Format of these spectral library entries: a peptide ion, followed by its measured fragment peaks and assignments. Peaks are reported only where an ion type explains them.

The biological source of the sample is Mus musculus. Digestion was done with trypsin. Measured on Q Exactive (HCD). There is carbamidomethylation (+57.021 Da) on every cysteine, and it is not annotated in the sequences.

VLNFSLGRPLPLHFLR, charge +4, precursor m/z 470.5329
173.128:4 [internal-SL-28]
175.118:14 [y1]
183.113:5 [internal-SL-18]
185.164:50 [a2]
200.139:2 [internal-LN-28]
201.123:12 [internal-SL]
213.159:13 [b2]
228.134:13 [internal-LN]
234.123:34 [internal-NF-28]
262.118:9 [internal-NF]
286.668:12 [y4(2+)]
288.202:4 [y2]
331.140:3 [internal-NFS-18]
349.149:1 [internal-NFS]
391.736:6 [y6(2+)]
414.245:4 [internal-SLGR]
435.272:15 [y3]
440.272:1 [y11(3+)]
496.803:1 [y8(2+)]
518.308:7 [y13(3+)]
572.330:15 [y4]
603.366:23 [y10(2+)]
651.393:1 [y11-17(2+)]
659.907:31 [y11(2+)]
685.413:5 [y5]
694.422:3 [y12-18(2+)]
694.911:5 [y12-17(2+)]
703.423:100 [y12(2+)]
768.448:1 [y13-17(2+)]
776.957:37 [y13(2+)]
782.458:26 [y6]
825.468:4 [y14-17(2+)]
833.979:19 [y14(2+)]
895.549:1 [y7]
992.597:11 [y8]
Match confidence: 99%

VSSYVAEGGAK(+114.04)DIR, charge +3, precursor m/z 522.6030
115.050:5 [internal-GG]
129.066:4 [internal-GA]
136.076:100 [Imm-Y]
143.118:13 [internal-VA-28]
159.113:36 [a2]
169.096:5 [b2-18]
171.112:6 [internal-VA]
173.092:14 [internal-AE-28]
175.119:28 [y1]
187.107:17 [b2]
201.086:5 [internal-AE]
223.108:24 [internal-SY-28]
251.104:32 [internal-SY]
256.129:5 [b3-18]
288.203:42 [y2]
320.125:17 [internal-SSY-18]
338.134:7 [internal-SSY]
350.171:5 [internal-SYV]
403.230:5 [y3]
415.729:5 [y7(2+)]
645.370:5 [y4]
773.425:15 [y6]
830.447:55 [y7]
959.492:35 [y8]
1030.529:63 [y9]
1129.595:7 [y10]
Match confidence: 99%